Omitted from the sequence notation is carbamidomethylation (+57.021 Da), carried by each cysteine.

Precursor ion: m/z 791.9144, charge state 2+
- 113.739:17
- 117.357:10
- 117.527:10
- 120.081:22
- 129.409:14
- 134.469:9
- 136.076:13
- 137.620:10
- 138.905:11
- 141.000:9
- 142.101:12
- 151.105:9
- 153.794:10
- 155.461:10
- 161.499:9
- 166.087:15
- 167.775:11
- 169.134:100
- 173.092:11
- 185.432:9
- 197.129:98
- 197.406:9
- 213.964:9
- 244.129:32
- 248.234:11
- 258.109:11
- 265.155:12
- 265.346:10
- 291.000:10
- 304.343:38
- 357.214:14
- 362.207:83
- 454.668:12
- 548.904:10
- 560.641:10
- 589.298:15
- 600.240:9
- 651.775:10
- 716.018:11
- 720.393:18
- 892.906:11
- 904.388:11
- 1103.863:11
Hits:
1) TAALSYLIAGEMPVF, 0.99
Modifications: none | Molecular formula: C74H115N15O21S | Monoisotopic mass: 1581.8113 Da | Mass error: +1.9 ppm | Explained intensity: 31% | Observed mass: 1581.814 Da | Termini: one end was not made by the enzyme | Residues whose order the peaks leave open: T1-A2, S5-L7, I8-M12
Ions assigned:
Imm-F 120.081
Imm-Y 136.076
y1 166.087
b2 173.092
b3 244.129
int AGE 258.109
y2 265.155
b4 357.214
y3 362.207
b6-18 589.298
b7 720.393

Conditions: Protease for the digest: trypsin. Data acquired on Q Exactive.